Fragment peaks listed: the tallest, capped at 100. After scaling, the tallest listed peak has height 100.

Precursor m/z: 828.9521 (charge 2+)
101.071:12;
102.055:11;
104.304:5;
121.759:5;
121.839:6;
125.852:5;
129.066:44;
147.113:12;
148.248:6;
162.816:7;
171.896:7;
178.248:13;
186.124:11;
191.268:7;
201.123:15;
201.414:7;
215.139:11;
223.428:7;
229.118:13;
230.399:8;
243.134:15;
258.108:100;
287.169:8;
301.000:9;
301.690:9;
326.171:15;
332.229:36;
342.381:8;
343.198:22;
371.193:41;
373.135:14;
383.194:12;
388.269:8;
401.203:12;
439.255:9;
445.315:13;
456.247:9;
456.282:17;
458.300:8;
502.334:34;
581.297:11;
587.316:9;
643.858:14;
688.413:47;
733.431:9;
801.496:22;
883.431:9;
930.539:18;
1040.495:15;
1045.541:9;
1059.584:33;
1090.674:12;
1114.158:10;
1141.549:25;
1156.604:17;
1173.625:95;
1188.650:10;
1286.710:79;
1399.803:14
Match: GAEILNEEIWGLK(cam)K (0.90)
PTMs: carbamidomethylation on K13
Monoisotopic mass: 1655.8883 Da
Error: +0.8 ppm
Matched intensity: 68%
Bond coverage: 12 of 13
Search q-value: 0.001
Protein match: Small ribosomal subunit protein bS6 (rpsF, A0A0H5BL28)
Protein positions: 34-47
Measured neutral mass: 1655.890 Da
Residues whose order the peaks leave open: G1-A2
Interpreted peaks: a2 (101.07); Imm-E (102.06); b2 (129.07); y1 (147.11); internal EI-CO (215.14); internal EI (243.13); b3 (258.11); y2 (332.23); a4 (343.20); b4 (371.19); internal NEE (373.14); y3 (445.32); y4 (502.33); b6-NH3 (581.30); y9++ (587.32); y10++ (643.86); y5 (688.41); y6 (801.50); y7 (930.54); y8 (1059.58); y9-NH3 (1156.60); y9 (1173.63); y10 (1286.71); y11 (1399.80)

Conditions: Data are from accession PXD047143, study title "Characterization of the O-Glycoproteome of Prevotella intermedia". Organism(s): Prevotella intermedia ATCC 25611 = DSM 20706. Experimental condition: strain: ATCC 25611. The digestion used trypsin. Spectrometer: Orbitrap Fusion Lumos.